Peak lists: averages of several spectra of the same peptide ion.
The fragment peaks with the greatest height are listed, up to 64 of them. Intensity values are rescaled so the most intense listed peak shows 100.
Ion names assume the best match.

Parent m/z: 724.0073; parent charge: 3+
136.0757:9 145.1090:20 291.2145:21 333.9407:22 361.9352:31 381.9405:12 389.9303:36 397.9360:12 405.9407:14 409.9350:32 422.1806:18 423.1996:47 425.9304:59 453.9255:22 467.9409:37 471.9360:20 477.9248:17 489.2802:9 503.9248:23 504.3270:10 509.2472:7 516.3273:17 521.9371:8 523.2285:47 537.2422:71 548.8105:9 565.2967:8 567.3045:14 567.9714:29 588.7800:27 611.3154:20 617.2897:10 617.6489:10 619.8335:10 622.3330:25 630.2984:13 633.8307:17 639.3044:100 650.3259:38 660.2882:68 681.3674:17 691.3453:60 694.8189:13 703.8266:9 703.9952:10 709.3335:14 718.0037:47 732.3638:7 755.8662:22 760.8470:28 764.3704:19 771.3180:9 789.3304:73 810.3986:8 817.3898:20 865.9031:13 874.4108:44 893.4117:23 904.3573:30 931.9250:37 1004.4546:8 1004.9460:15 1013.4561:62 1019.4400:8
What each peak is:
ion	m/z
y3 +C[+57.0215]SR	422.18
y4 +T	523.23
y5 +H	660.29
y6 +E	789.33
y7 +D	904.36
y8^2+ +K[+144.1021]	588.78
y9^2+ +T	639.30
y10^2+ +E	703.83
y11^2+ +N	760.85
y12^2+ +I	817.39
y13^2+ +N	874.41
y14^2+ +D	931.93
b2 +[+144.1021]-YD	423.20
b3 +N	537.24
b4 +I	650.33
b5 +N	764.37
b6 +E	893.41
b8^2+ +TK[+144.1021]	633.83
b9^2+ +D	691.35
b10^2+ +E	755.87
y6-H2O	771.32
y9-H2O^2+	630.30
y10-H2O^2+	694.82
a3	509.25
a4	622.33
parent-H2O^3+	718.00
int TK[+144.1021]D	489.28
imm. Y	136.08
whole tag	145.11
Leading candidate: [+144.1021]-YDNINETK[+144.1021]DEHTC[+57.0215]SR
Probability correct: 0.99
Modifications: an iTRAQ 4-plex tag on the N-terminus, an iTRAQ 4-plex tag on K8 and carbamidomethylation on C13; Chemical formula: C83[13C]6H140N26[15N]2O33S; Intensity explained: 59%; Cleavages seen: 12 of 14; Order taken from the database: C13-R15

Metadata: The sample is from Plasmodium falciparum. Fragmentation by HCD.